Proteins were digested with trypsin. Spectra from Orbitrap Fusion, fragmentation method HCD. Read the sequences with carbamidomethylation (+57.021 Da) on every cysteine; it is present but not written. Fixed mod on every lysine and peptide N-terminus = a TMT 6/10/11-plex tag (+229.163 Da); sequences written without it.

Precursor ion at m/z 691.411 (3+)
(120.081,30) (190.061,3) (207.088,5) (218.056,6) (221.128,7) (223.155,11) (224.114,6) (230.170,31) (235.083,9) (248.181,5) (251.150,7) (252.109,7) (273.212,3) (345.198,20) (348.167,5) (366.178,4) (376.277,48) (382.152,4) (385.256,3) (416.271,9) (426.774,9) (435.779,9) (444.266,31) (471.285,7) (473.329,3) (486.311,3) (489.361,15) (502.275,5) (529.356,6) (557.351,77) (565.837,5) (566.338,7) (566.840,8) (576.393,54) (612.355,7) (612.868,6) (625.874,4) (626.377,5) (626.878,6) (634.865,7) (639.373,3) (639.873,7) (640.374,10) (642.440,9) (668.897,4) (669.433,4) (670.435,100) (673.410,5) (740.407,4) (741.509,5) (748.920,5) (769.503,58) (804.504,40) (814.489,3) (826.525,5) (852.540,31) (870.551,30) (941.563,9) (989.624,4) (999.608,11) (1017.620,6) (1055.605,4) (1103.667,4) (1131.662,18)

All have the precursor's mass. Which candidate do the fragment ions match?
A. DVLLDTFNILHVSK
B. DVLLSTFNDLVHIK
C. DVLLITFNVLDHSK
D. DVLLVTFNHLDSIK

Which one? D, DVLLVTFNHLDSIK.

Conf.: 99%
Fragment assignments: 376.28 = y1 +K, 489.36 = y2 +I, 576.39 = y3 +S, 804.50 = y5 +LD, 941.56 = y6 +H, 471.29 = y6^2, 1055.61 = y7 +N, 345.20 = b1 +D, 444.27 = b2 +V, 557.35 = b3 +L, 670.44 = b4 +L, 769.50 = b5 +V, 870.55 = b6 +T, 1017.62 = b7 +F, 1131.66 = b8 +N, 634.87 = b9^2 +H, 748.92 = b11^2 +LD, 673.41 = y4-H2O, 852.54 = b6-H2O, 999.61 = b7-H2O, 740.41 = b11-NH3^2, 416.27 = a2, 529.36 = a3, 642.44 = a4, 741.51 = a5, 989.62 = a7, 1103.67 = a8, 223.16 = int HL-CO, 224.11 = int NH-CO, 251.15 = int HL, 252.11 = int NH, 366.18 = int HLD, 120.08 = immonium F, 230.17 = intact tag